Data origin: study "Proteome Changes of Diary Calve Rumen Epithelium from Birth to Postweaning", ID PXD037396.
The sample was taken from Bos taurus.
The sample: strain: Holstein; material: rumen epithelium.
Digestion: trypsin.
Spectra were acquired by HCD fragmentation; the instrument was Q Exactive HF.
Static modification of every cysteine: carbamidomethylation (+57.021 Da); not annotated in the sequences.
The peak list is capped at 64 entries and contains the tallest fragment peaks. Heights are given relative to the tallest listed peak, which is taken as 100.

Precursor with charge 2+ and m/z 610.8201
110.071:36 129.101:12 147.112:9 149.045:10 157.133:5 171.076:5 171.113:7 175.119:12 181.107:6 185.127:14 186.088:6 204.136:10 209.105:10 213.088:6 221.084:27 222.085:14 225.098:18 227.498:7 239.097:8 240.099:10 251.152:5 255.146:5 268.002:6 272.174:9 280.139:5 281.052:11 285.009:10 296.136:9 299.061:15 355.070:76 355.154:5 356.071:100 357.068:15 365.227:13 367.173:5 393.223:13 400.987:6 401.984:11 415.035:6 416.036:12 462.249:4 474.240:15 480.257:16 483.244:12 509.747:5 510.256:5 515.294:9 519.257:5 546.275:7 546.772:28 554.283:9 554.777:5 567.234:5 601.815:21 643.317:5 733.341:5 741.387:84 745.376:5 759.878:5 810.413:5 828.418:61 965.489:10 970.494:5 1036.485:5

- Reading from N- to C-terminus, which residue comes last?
  Arginine, R.

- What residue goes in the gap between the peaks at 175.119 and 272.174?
  The residue matching the gap of 97.055 is proline (P), residue mass 97.053.

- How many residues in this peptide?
  12 residues long.

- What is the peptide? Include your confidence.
  * LAAHSPEATAPR [0.99]

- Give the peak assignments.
  110.071 -> imm H; 157.133 -> a2; 175.119 -> y1; 185.127 -> b2; 255.146 -> y2-NH3; 272.174 -> y2; 280.139 -> internal AAH; 296.136 -> internal AHS; 365.227 -> a4; 367.173 -> internal AAHS; 393.223 -> b4; 462.249 -> b5-H2O; 474.240 -> y9-H2O++; 480.257 -> b5; 483.244 -> y9++; 510.256 -> y10-NH3++; 515.294 -> y5; 554.283 -> y11++; 601.815 -> precursor-H2O++; 741.387 -> y7; 810.413 -> y8-H2O; 828.418 -> y8; 965.489 -> y9

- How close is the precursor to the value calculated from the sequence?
  The calculated m/z equals 610.8227; accordingly, the error equals -4.3 ppm.